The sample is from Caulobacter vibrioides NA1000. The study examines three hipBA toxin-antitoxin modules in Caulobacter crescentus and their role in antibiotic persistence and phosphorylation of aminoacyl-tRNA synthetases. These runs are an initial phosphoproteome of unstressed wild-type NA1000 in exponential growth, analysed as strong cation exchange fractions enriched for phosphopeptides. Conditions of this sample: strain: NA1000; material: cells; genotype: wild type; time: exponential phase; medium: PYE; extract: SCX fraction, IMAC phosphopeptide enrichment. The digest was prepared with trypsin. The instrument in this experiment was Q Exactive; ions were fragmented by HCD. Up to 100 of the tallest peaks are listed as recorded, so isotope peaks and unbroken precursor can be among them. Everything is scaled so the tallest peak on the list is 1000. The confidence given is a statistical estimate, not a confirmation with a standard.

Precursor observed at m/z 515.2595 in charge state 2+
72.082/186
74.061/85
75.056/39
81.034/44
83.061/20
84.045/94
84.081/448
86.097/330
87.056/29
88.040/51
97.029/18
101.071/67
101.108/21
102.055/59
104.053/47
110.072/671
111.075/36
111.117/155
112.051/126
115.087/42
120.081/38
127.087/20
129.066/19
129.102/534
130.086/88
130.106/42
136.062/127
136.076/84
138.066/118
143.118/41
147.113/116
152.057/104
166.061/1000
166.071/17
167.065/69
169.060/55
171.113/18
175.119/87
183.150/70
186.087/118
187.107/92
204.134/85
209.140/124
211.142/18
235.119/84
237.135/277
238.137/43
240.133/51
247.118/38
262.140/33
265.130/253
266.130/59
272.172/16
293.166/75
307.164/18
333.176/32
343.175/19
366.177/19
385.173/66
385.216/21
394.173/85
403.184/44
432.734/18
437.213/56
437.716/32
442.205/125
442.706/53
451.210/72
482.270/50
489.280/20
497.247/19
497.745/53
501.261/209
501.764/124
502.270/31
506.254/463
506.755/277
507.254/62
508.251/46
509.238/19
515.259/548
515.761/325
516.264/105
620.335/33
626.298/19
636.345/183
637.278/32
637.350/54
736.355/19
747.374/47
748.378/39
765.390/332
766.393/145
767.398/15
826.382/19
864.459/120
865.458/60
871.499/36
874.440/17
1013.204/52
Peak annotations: 72.082 = imm. V, 84.045 = imm. E-H2O, 84.081 = imm. K-NH3, 101.108 = imm. K, 102.055 = imm. E, 110.072 = imm. H, 111.075 = imm. H isotope, 120.081 = imm. F, 129.102 = y1-H2O, 130.086 = y1-NH3, 130.106 = y1-H2O isotope, 138.066 = a1, 147.113 = y1, 166.061 = b1, 167.065 = b1 isotope, 187.107 = y2-NH3, 204.134 = y2, 237.135 = a2, 238.137 = a2 isotope, 247.118 = b2-H2O, 265.130 = b2, 266.130 = b2 isotope, 333.176 = y3, 343.175 = REG internal, 366.177 = a3, 394.173 = b3, 432.734 = y7++, 442.205 = b7++, 442.706 = b7++ isotope, 489.280 = y4, 506.254 = precursor-H2O++, 506.755 = precursor-H2O++ isotope, 507.254 = precursor-H2O++ 2nd isotope, 515.259 = precursor++, 515.761 = precursor++ isotope, 516.264 = precursor++ 2nd isotope, 636.345 = y5, 637.350 = y5 isotope, 747.374 = y6-H2O, 748.378 = y6-H2O isotope, 765.390 = y6, 766.393 = y6 isotope, 767.398 = y6 2nd isotope, 826.382 = b6, 864.459 = y7, 865.458 = y7 isotope
Interpretation: [Formyl]-HVEFREGK
Match probability: 90%
Molecular formula: C45H68N14O14
Calculated mass: 1028.5039 Da
From protein: Large ribosomal subunit protein bL33 (rpmG, B8GZL9)
Location: 46-53
Protein's organism: Caulobacter vibrioides
Observed mass: 1028.504 Da